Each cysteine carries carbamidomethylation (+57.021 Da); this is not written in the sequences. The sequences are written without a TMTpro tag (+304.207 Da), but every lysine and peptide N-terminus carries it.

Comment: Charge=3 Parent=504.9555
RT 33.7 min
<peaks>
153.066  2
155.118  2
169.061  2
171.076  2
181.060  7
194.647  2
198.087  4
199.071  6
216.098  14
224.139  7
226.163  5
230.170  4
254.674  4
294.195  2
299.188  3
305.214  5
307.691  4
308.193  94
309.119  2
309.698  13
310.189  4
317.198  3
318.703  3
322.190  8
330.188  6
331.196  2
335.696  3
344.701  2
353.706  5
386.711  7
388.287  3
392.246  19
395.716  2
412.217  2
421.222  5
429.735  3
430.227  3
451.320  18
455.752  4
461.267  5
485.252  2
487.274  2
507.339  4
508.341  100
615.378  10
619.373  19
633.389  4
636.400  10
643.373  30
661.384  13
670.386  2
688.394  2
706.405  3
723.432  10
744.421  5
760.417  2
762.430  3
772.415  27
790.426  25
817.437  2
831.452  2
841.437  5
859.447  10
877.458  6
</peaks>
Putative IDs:
  EEVQSQGK (0.95)
Modified residues: only the fixed ones
Elemental formula: C52[13C]14H111N13[15N]4O22
Error: +0.4 ppm
Intensity explained: 47%
Bonds covered: 4 of 7
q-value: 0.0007
Organism: Homo sapiens
Ion assignments: QS-H2O internal = 198.087; QS internal = 216.098; y1^2+ = 226.163; y2^2+ = 254.674; intact tag = 305.214; y3-NH3^2+ = 310.189; y3^2+ = 318.703; y4-NH3^2+ = 353.706; y1 = 451.320; y2 = 508.341; y3-NH3 = 619.373; y3 = 636.400; y4-NH3 = 706.405; y4 = 723.432; a4 = 762.430; b4-H2O = 772.415; b4 = 790.426; b5-H2O = 859.447; b5 = 877.458

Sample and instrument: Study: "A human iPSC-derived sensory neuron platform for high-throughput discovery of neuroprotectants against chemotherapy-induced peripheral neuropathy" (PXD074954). The biological source of the sample is Homo sapiens. Recorded for this sample: run type: fraction series; extract: Fe-NTA phosphopeptide enrichment; fraction: 14. Digestion was done with trypsin. MS2 spectra: HCD, acquired on Orbitrap Ascend.